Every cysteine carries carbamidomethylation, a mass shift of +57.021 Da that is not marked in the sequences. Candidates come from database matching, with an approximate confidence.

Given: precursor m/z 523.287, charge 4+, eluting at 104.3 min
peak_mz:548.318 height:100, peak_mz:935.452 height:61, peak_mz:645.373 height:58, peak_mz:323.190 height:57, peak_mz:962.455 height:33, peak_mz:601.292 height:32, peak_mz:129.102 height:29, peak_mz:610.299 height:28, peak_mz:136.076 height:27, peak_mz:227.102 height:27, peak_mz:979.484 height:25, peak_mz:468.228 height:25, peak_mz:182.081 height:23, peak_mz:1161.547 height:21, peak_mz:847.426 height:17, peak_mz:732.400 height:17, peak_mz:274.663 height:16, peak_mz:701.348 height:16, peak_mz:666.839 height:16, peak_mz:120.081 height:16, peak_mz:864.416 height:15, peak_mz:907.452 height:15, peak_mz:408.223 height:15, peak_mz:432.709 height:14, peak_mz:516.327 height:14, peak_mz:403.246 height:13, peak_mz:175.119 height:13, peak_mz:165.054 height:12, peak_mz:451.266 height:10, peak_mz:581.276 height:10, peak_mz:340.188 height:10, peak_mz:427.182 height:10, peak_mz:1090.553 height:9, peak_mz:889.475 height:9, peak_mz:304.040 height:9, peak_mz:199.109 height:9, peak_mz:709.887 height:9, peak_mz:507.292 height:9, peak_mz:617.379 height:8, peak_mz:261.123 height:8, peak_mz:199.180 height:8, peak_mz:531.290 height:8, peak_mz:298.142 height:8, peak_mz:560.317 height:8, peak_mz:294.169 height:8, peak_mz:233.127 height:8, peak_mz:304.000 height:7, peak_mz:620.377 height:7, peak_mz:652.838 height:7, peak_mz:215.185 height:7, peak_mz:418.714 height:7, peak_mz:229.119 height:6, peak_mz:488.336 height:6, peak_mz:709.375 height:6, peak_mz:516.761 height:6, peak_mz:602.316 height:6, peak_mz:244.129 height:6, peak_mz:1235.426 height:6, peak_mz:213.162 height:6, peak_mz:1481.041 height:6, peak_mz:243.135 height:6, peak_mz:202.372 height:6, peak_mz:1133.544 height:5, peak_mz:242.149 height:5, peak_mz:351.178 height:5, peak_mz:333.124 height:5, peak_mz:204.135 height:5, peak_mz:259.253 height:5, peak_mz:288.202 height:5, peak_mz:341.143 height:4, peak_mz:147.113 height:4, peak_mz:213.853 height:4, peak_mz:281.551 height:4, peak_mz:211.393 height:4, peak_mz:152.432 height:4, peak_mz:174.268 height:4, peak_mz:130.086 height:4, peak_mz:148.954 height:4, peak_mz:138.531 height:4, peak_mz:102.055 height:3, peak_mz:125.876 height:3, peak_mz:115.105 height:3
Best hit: RVFITDDDKELLPPYLR - 99%
Elemental formula: C96H152N24O28
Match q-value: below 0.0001
Observed mass: 2089.119 Da
Fragment matches: 175.12 = y1; 288.20 = y2; 451.27 = y3; 548.32 = y4; 274.66 = y4(2+); 645.37 = y5; 323.19 = y5(2+); 403.25 = b3; 516.33 = b4; 617.38 = b5; 732.40 = b6; 847.43 = b7; 962.46 = b8; 1090.55 = b9; 610.30 = b10(2+); 666.84 = b11(2+); 531.29 = y4-NH3; 120.08 = b2-NH3(2+); 601.29 = b10-H2O(2+); 488.34 = a4; 233.13 = internal PY-CO; 243.14 = internal EL; 244.13 = internal DK; 261.12 = internal PY; 102.06 = immonium E; 136.08 = immonium Y

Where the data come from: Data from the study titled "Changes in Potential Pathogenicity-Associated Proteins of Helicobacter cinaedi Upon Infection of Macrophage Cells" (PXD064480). This one is from Helicobacter cinaedi CCUG 18818 = ATCC BAA-847. Sample details: strain: ATCC BAA-847. For digestion, trypsin was used. The instrument in this experiment was Q Exactive HF.